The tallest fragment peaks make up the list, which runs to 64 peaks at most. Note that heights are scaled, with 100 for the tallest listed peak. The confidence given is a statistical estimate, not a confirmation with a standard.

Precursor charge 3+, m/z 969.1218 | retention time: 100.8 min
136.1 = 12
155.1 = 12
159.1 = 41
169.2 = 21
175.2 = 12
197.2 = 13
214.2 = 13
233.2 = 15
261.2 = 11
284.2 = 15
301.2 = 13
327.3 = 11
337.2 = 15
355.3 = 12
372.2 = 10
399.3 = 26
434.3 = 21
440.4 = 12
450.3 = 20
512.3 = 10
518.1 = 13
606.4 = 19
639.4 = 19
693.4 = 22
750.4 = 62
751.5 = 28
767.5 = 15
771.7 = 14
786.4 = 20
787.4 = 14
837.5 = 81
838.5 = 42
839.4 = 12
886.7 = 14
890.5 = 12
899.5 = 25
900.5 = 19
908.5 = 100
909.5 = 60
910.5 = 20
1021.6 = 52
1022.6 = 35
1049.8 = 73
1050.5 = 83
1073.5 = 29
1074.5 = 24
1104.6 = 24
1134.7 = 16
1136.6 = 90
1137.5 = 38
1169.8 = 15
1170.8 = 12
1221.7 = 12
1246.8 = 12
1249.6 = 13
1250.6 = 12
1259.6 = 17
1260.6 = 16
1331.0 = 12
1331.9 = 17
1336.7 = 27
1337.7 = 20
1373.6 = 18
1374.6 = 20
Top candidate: GHESEVFICAWNPVSDLLASGSGDSTAR, probability 0.99
Chemical formula: C124H189N35O44S | Theoretical neutral mass: 2904.3348 Da | Precursor mass error: +3.0 ppm | Bonds covered: 18 of 27 | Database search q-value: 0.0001 | Observed mass: 2904.344 Da | Order taken from the database: G1-V6, C9-A10, P13-V14, G23-D24, S25-T26
Marked peaks: 908.5 is y(10), 837.5 is y(9), 750.4 is y(8), 909.5 is y(10) 13C, 1021.6 is y(11), 838.5 is y(9) 13C, 159.1 is imm. W, 1022.6 is y(11) 13C, 1073.5 is b(10), 751.5 is y(8) 13C, 1336.7 is y(14), 899.5 is b(8), 1074.5 is b(10) 13C, 693.4 is y(7), 434.3 is y(4), 1337.7 is y(14) 13C, 786.4 is b(7), 450.3 is b(8)²⁺, 639.4 is b(6), 606.4 is y(6), 1373.6 is b(12), 1259.6 is b(11), 1260.6 is b(11) 13C, 1134.7 is y(12), 886.7 is b(16)²⁺, 1249.6 is y(13), 1250.6 is y(13) 13C, 1331.0 is b(26)²⁺, 890.5 is y(10)-H2O, 175.2 is y(1)

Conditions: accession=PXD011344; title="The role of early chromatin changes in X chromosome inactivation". Material from Mus musculus was analysed. Sample details: strain: TX1072 female embryonic stem cell line or derived clone; material: embryonic stem cell nuclear extract; extract: anti-FLAG immunoprecipitation, on-bead digest. Peptides were produced with trypsin as the protease. MS2 spectra: HCD, acquired on Orbitrap Fusion. Fragment tolerance: 0.5 m/z.